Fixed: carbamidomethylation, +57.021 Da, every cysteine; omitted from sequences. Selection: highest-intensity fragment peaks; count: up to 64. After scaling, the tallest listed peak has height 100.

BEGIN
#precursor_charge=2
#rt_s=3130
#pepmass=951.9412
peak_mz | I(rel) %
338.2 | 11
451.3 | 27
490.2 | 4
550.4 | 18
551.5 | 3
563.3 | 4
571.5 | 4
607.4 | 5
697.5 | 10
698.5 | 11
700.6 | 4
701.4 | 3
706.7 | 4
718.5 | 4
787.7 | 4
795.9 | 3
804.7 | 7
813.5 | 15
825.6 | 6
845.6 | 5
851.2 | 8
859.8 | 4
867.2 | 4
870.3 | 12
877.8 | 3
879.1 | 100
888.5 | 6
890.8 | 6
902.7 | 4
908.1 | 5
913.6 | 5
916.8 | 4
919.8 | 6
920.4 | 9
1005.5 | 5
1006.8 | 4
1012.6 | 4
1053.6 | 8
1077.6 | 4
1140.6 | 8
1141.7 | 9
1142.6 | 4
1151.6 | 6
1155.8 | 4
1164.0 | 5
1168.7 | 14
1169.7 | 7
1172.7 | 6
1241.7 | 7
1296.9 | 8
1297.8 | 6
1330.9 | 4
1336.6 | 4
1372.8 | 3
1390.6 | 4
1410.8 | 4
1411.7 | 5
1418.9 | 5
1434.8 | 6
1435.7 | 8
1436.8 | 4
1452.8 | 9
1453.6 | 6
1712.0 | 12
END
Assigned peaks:
y2 +YR 338.2
y3 +L 451.3
y4 +V 550.4
y5 +F 697.5
y6 +Q 825.6
y8 +NN 1053.6
y9 +S(+27.99) 1168.7
y10 +Q 1296.9
y11 +N 1410.8
y13^2 +SQ 813.5
y14^2 +N 870.3
b5 607.4
b12 1452.8
y9-NH3 1151.6
b6-NH3 718.5
b11-NH3 1336.6
b12-H2O 1434.8
b12-NH3 1435.7
y4 iso1 551.5
y9 iso1 1169.7
y10 iso1 1297.8
b12-NH3 iso1 1436.8
b12 iso1 1453.6
Suggested sequence: YNSQNQS(+27.99)NNQFVLYR
Confidence: 0.90
Theoretical neutral mass: 1901.8656 Da
Error: +1.2 ppm
Bond coverage: 11 of 14

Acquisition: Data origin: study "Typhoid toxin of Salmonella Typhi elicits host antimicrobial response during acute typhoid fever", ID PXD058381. Sampled organism(s): Homo sapiens. Experimental condition: material: blood plasma, immunodepleted of 14 abundant proteins. The digestion used trypsin. Fragmentation by CID; spectra measured on LTQ Orbitrap Elite. MS2 resolution: low (0.5 m/z tolerance).